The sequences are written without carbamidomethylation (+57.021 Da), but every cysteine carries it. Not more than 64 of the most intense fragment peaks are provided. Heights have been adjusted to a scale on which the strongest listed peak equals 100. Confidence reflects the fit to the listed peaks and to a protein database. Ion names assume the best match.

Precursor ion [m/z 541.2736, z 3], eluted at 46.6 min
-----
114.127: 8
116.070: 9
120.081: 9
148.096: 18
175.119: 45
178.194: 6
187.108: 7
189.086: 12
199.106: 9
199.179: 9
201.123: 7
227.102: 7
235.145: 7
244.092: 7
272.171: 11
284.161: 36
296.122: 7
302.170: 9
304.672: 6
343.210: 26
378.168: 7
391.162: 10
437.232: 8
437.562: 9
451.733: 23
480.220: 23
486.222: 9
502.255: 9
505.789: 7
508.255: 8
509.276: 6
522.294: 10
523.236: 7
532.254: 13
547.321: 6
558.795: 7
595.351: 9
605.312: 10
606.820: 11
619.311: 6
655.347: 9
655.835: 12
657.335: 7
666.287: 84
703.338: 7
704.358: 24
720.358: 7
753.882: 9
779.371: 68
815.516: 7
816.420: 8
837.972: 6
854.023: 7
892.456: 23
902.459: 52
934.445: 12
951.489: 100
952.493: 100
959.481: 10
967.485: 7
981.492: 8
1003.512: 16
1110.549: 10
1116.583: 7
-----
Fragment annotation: {"y1 +R": 175.119, "y4 +SK(+28.03)E": 547.321, "y7 +PEE": 902.459, "y7 2+": 451.733, "y8 +T": 1003.512, "y8 2+": 502.255, "y9 +L": 1116.583, "y9 2+": 558.795, "y12 2+ +FDQ": 753.882, "b1 +(+28.03)-S": 116.070, "b3 +FD": 378.168, "b5 +QL": 619.311, "b6 +T": 720.358, "b6-NH3": 703.338, "a2": 235.145, "FDQ internal": 391.162, "imm F": 120.081}
Likeliest peptide: (+28.03)-SFDQLTPEESK(+28.03)ER
Match confidence: 90%
Modifications: dimethylation on the N-terminus and dimethylation on K11
Chemical formula: C70H112N18O26
Calculated mass: 1620.7995 Da
Mass error: -0.3 ppm
Backbone bonds with an ion: 7 of 12
From protein: Calumenin (Calu, O35887)
Position in protein: 60-72
Taxon: Mus musculus
Neutral mass: 1620.799 Da
Stretches of unproven order: F2-D3, P7-E9, S10-E12

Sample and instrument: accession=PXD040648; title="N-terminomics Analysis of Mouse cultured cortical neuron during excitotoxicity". The sample was prepared from Mus musculus. Experimental condition: strain: C57BL/6; material: primary cortical neurons (embryonic, 7 days in vitro); medium: neurobasal medium with B27; extract: N-terminal peptide enrichment (TAILS); fraction: fraction 1. The sample was digested using trypsin. Acquisition details: instrument LTQ Orbitrap, fragmentation HCD.